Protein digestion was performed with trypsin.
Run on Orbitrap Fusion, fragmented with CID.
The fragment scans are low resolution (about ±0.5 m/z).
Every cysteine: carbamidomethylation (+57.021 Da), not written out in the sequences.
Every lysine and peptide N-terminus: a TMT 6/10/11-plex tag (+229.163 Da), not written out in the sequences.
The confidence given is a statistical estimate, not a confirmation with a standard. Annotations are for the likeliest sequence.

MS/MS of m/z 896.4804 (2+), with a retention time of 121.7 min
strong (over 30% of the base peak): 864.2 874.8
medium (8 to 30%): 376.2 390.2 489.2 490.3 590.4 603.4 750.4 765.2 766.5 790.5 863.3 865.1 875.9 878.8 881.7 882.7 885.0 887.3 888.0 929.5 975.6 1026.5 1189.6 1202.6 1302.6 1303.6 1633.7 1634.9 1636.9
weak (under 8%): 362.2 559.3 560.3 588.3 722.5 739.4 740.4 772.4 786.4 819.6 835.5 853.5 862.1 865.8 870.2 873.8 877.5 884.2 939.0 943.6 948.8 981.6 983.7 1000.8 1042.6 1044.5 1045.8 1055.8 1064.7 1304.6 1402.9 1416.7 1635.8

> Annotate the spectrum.
376.2 y_1 | 490.3 y_2 | 603.4 y_3 | 766.5 y_4 | 929.5 y_5 | 1042.6 y_6 | 1202.6 y_7 | 1303.6 y_8 | 1402.9 y_9 | 390.2 b_1 | 489.2 b_2 | 590.4 b_3 | 750.4 b_4 | 863.3 b_5 | 1026.5 b_6 | 1189.6 b_7 | 1302.6 b_8 | 1416.7 b_9 | 362.2 a_1 | 722.5 a_4 | 835.5 a_5 | 887.3 precursor-18(2+) | 1304.6 y_8 13C

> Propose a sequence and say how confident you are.
CVTCIYYLNK
Estimated probability: 0.99

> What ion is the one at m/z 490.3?
m/z 490.3 = y_2; the last 2 residues (NK), charge 1+.

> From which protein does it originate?
Egl nine homolog 1 (EGLN1, Q9GZT9), residues 323 to 332.

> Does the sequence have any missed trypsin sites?
None.

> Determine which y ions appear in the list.
y1, y2, y3, y4, y5, y6, y7, y8 and y9.